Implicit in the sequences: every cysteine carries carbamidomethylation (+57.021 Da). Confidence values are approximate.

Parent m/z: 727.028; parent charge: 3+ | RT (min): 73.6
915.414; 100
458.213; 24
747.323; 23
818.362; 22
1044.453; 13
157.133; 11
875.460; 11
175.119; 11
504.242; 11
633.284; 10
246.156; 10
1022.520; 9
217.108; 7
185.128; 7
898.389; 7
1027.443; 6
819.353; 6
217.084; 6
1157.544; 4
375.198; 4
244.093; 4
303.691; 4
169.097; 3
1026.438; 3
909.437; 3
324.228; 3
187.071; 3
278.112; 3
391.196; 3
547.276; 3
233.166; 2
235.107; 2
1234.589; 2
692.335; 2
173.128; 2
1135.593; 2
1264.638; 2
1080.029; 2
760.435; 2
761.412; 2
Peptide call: LKNYLGADFLEPANEEEAR 99%
Monoisotopic mass: 2178.0593 Da
Explained intensity: 81%
Bond coverage: 12 of 18
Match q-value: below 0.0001
Protein: Proline--tRNA ligase (proS, Q8DSJ9)
Protein positions: 343-361
Taxon: Streptococcus mutans
Measured neutral mass: 2178.062 Da
Matched peaks:
m/z 175.12: y1
m/z 246.16: y2
m/z 375.20: y3
m/z 504.24: y4
m/z 633.28: y5
m/z 747.32: y6
m/z 818.36: y7
m/z 915.41: y8
m/z 458.21: y8 2+
m/z 1044.45: y9
m/z 1157.54: y10
m/z 760.44: b7
m/z 875.46: b8
m/z 1022.52: b9
m/z 1135.59: b10
m/z 1264.64: b11
m/z 898.39: y8-NH3
m/z 1026.44: y9-H2O
m/z 1027.44: y9-NH3
m/z 169.10: PA internal
m/z 187.07: AD internal
m/z 244.09: NE internal
m/z 278.11: NY internal
m/z 391.20: NYL internal

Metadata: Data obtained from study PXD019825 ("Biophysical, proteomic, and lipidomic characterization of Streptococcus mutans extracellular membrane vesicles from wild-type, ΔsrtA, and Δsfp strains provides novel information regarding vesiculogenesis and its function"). In terms of species, the sample is from Streptococcus mutans serotype C. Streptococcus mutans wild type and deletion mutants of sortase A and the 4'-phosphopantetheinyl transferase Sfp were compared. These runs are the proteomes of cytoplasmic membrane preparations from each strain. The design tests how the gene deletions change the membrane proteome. Conditions of this sample: material: cytoplasmic membrane; medium: Terleckyj defined medium; genotype: srtA deletion. Enzymatic digestion was performed using trypsin. Run on Q Exactive HF.